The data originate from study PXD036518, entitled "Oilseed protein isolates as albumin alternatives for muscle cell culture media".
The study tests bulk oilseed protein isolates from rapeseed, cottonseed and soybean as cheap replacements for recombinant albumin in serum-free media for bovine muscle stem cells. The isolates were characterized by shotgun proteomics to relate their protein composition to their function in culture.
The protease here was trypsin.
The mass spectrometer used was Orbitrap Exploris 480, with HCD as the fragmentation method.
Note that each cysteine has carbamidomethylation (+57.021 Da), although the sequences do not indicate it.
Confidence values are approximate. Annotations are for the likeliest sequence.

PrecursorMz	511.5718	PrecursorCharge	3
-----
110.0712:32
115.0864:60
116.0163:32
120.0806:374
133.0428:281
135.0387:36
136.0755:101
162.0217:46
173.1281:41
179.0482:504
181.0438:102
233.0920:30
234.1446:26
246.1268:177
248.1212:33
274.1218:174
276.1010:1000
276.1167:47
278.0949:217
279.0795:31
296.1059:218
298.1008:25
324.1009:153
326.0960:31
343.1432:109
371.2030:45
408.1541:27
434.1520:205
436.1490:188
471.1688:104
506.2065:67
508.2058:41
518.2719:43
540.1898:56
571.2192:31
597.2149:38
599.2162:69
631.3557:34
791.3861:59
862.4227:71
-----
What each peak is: 120.08 -> imm(F); 133.04 -> a1+; 296.11 -> a2+; 324.10 -> b2+; 471.17 -> b3+; 136.08 -> imm(Y); 862.42 -> y7+; 791.39 -> y6+; 540.19 -> b4-H2O+; 371.20 -> y3+; 518.27 -> y4+; 631.36 -> y5+; 110.07 -> imm(H); 234.14 -> y2+
Rank 1: CYFSIACLFHSK (0.99)
Modifications: only the fixed ones | Molecular formula: C70H101N17O18S2 | Intensity explained: 32% | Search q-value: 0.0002 | Precursor neutral mass: 1531.694 Da | Stretches of unproven order: C1-Y2, S4-I5, S11-K12